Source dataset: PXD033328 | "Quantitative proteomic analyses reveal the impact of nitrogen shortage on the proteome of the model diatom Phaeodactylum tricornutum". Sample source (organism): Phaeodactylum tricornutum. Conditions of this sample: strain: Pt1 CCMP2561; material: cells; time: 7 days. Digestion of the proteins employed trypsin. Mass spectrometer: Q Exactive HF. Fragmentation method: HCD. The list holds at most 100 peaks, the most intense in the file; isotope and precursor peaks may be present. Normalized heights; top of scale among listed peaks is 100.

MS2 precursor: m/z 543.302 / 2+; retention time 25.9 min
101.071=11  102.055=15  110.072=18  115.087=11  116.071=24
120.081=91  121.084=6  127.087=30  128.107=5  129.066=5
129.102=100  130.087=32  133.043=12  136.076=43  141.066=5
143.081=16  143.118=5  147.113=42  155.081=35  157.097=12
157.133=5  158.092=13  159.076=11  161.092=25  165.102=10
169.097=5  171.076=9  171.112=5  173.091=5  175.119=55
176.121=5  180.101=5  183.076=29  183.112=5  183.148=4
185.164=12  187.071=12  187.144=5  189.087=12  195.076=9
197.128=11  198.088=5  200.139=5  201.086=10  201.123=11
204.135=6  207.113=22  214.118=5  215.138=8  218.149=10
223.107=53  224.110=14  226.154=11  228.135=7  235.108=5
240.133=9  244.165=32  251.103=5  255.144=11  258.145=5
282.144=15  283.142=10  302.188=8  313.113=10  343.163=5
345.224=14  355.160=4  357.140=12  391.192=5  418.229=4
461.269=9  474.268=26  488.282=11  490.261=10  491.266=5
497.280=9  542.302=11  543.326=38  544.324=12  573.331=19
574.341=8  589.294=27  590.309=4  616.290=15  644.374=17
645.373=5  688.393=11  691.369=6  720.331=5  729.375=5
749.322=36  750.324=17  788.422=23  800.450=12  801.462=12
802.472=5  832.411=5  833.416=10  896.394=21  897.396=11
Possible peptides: {"GVEGVAPISTR": 0.99}
Mods: none
Molecular formula: C46H80N14O16
Calculated mass: 1084.5877 Da
Intensity explained: 18%
Backbone bonds with an ion: 6 of 10
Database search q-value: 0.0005
Source protein: Trafficking protein particle complex subunit 2-like protein (PHATRDRAFT_37525, B7G310)
Position in protein: 91-101
Protein's organism: Phaeodactylum tricornutum
Residues the ladder does not order: G1-V2, P7-T10
Assignments: 102.055 imm E, 129.102 a2, 157.097 b2, 158.092 y1-NH3, 175.119 y1, 176.121 y1 isotope, 258.145 a3, 343.163 b4, 573.331 y5, 644.374 y6, 645.373 y6 isotope, 800.450 y8
Likely also present: TSFC[Carbamidomethyl]DEGLR, 2+, precursor 542.74. Ions: 189.087 b2, 345.224 y3, 474.268 y4, 589.294 y5, 749.322 y6, 896.394 y7